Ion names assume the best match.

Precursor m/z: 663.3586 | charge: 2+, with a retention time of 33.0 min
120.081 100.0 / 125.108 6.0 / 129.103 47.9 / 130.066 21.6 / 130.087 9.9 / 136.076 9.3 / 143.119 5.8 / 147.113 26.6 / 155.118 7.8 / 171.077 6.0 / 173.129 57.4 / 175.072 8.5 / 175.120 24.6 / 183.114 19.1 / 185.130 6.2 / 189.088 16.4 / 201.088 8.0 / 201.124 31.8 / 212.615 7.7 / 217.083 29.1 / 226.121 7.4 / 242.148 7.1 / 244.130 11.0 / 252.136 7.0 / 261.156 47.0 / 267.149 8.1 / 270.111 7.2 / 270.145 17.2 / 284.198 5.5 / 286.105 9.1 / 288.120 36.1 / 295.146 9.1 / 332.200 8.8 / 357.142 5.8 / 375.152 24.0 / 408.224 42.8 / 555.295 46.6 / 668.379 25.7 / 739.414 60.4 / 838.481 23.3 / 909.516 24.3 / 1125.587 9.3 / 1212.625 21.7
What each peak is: y1 +K 147.113; y2 +N 261.156; y3 +F 408.224; y4 +F 555.295; y5 +L 668.379; y6 +A 739.414; y7 +V 838.481; y8 +A 909.516; y10 +SE 1125.587; y11 +S 1212.625; b2 +LS 201.124; y1-H2O 129.103; y1-NH3 130.087; y2-NH3 244.130; b2-H2O 183.114; b3-H2O 270.145; a2 173.129; SS internal 175.072; AL internal 185.130; SE-CO internal 189.088; EA internal 201.088; SE internal 217.083; AVA internal 242.148; FF-CO internal 267.149; SEA-H2O internal 270.111; VAL internal 284.198; SEA internal 288.120; FF internal 295.146; ALF internal 332.200; SSEA internal 375.152; immonium F 120.081
Leading candidate: LSSEAVALFFNK (99%)
Formula: C62H96N14O18; Monoisotopic mass: 1324.7027 Da; Error: -0.0 ppm; From protein: Scleritin (I1VRM5); Protein positions: 45-56; Precursor neutral mass: 1324.703 Da; Specificity: one end was not made by the enzyme; Order taken from the database: S3-E4

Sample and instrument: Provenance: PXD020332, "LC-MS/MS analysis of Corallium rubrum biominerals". The sample is from Corallium rubrum. Sample details: material: sclerites; extract: insoluble organic matrix (acetic acid insoluble); setting: aquarium-cultured colonies, 18 °C seawater. The digest was prepared with trypsin. The experiment used Q Exactive HF as its mass spectrometer.